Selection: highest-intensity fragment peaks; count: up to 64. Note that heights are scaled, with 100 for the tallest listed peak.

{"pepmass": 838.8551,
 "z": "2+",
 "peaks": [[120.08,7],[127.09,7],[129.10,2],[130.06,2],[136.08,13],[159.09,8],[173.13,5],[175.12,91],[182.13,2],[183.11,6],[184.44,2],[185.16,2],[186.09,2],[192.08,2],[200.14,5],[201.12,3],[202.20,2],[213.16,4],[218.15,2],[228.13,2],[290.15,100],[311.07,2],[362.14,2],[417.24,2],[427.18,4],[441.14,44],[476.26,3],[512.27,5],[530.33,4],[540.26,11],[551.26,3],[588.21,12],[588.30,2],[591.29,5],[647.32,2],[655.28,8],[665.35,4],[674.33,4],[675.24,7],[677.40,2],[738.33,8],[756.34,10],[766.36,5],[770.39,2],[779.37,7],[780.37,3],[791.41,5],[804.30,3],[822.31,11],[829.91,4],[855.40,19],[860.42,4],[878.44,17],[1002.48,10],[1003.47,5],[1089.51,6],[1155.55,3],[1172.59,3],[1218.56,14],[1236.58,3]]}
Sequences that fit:
1. AAM(ox)HLDTVFSFC(triox)DR - highly likely
Chemical formula: C70H105N19O25S2
Theoretical neutral mass: 1675.6970 Da
Observed mass: 1675.696 Da
Interpreted peaks: 120.08 Imm-F | 173.13 TV-CO internal | 175.12 y1+ | 183.11 TV-H2O internal | 201.12 TV internal | 290.15 y2+ | 427.18 b4+ | 441.14 y3+ | 476.26 b5-CH4SO+ | 512.27 a5+ | 540.26 b5+ | 588.21 y4+ | 591.29 b6-CH4SO+ | 655.28 b6+ | 675.24 y5+ | 738.33 b7-H2O+ | 756.34 b7+ | 791.41 b8-CH4SO+ | 804.30 y6-H2O+ | 822.31 y6+ | 855.40 b8+ | 1002.48 b9+ | 1089.51 b10+ | 1218.56 b11-H2O+ | 1236.58 b11+

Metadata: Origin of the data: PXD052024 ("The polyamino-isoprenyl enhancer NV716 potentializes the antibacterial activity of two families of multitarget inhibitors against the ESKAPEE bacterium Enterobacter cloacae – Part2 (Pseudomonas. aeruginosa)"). Sample: Pseudomonas aeruginosa BWHPSA046. Experimental condition: strain: PAO1; material: total cell lysate; extract: streptavidin enrichment of desthiobiotin-clicked proteins. The digestion used trypsin. Instrument of acquisition: Q Exactive Plus. Multiply charged fragments may be listed at their singly charged m/z, since the data were charge-deconvoluted.